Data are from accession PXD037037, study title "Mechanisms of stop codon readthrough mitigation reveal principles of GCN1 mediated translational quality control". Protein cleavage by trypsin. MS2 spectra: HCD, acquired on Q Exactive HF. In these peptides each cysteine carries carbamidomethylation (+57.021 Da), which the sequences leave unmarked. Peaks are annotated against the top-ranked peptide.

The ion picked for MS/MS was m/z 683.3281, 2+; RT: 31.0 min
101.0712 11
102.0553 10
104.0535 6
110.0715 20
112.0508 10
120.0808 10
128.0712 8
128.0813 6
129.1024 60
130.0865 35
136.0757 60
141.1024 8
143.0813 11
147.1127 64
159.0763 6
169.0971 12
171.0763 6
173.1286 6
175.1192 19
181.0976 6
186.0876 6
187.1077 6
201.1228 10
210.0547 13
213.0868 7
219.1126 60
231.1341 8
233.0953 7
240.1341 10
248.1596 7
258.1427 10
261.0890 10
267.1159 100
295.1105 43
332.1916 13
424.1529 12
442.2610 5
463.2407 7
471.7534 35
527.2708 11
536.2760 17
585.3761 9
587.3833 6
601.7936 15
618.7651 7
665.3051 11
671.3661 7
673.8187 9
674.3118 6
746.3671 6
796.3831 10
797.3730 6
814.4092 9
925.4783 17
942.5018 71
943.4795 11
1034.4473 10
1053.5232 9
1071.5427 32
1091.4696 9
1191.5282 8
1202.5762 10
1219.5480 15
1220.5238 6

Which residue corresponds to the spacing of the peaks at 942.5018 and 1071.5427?
The match is glutamate (E): gap 129.0409, residue mass 129.0426.

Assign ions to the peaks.
mz,ion
147.1127,y1
332.1916,y3
746.3671,y6
942.5018,y8
471.7534,y8^2
1071.5427,y9
536.2760,y9^2
1202.5762,y10
601.7936,y10^2
295.1105,b2
424.1529,b3
1034.4473,b8
1091.4696,b9
1219.5480,b10
129.1024,y1-H2O
130.0865,y1-NH3
258.1427,y2-NH3
925.4783,y8-NH3
463.2407,y8-NH3^2
1053.5232,y9-H2O
527.2708,y9-H2O^2
267.1159,a2
674.3118,precursor-H2O^2
186.0876,internal-GQ
233.0953,internal-ME-CO
261.0890,internal-ME
101.0712,immonium Q
102.0553,immonium E
104.0535,immonium M
136.0757,immonium Y

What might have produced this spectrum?
YMEPVREEGQK
Confidence in the match: 99%

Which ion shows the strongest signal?
m/z 267.1159 is a2: the first 2 residues (YM), charge 1+, minus CO.